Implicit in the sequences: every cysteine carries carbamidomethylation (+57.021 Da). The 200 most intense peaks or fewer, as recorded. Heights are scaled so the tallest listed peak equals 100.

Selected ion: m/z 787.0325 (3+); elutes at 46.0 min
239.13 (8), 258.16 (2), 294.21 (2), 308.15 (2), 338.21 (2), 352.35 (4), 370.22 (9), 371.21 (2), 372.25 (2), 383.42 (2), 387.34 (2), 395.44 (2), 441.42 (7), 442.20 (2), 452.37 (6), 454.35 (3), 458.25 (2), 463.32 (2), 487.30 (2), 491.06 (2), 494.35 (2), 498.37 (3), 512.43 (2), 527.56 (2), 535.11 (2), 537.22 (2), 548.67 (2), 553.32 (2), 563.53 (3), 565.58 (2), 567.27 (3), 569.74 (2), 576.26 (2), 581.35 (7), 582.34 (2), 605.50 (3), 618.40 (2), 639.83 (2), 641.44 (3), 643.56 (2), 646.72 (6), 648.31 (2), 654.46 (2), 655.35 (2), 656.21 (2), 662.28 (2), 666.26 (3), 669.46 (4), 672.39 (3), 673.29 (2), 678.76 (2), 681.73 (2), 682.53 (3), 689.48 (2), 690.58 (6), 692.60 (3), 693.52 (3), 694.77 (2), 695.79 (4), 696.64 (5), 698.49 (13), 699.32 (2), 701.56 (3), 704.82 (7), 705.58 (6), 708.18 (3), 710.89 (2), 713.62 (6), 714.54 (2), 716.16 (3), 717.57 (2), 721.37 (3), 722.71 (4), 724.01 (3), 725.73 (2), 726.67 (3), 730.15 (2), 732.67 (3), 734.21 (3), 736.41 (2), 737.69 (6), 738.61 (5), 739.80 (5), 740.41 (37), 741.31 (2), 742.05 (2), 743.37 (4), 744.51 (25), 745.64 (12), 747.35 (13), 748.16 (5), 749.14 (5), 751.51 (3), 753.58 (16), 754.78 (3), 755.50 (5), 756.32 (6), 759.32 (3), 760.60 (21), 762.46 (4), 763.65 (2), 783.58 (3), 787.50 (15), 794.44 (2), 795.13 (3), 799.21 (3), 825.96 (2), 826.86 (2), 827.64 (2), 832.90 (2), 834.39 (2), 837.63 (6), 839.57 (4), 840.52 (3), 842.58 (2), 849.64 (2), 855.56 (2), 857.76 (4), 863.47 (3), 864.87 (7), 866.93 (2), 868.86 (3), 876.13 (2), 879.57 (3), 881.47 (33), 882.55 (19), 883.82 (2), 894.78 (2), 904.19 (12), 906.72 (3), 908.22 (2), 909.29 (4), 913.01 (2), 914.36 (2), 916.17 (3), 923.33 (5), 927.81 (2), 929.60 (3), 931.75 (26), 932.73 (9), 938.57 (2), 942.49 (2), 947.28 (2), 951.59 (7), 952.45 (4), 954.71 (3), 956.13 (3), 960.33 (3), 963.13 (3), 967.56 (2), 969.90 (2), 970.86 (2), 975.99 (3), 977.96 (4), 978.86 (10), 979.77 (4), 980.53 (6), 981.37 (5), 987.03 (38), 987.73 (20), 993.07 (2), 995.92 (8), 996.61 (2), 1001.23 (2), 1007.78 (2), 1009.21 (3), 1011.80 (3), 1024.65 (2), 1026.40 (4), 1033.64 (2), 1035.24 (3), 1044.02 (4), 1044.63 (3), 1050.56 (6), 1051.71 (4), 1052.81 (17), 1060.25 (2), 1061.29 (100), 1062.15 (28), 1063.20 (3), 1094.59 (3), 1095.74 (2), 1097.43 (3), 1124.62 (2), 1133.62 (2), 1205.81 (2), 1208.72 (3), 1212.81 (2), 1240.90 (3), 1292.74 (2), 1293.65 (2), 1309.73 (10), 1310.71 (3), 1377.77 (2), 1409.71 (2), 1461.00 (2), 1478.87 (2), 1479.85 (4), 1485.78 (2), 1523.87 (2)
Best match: THMQD(-18.01)LKDVTNNVHYENYR 70%; alternatively THMQDLKD(-18.01)VTNNVHYENYR 10%
The peaks do not settle the modification site.
Fragment assignments (top candidate): 1061.29 y17^2+, 881.47 y6, 931.75 y15^2+, 744.51 y5, 882.55 y6 iso1, 753.58 y12-H2O^2+ or y18^3+, 745.64 y5 iso1, 1309.73 y10, 370.22 b3, 239.13 b2, 581.35 y4, 951.59 b8, 452.37 y3, 1050.56 b9, 980.53 y7, 952.45 b8 iso1, 1051.71 b9 iso1, 498.37 b4, 1310.71 y10 iso1, 1094.59 y8, 863.47 y6-H2O, 582.34 y4 iso1, 338.21 y2, 1478.87 b13, 1095.74 y8 iso1, 371.21 b3 iso1

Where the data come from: Organisms in this study: Mus musculus and Rattus norvegicus. For digestion, trypsin was used. These are CID spectra. Low-resolution MS/MS; allow 0.5 m/z on fragment masses.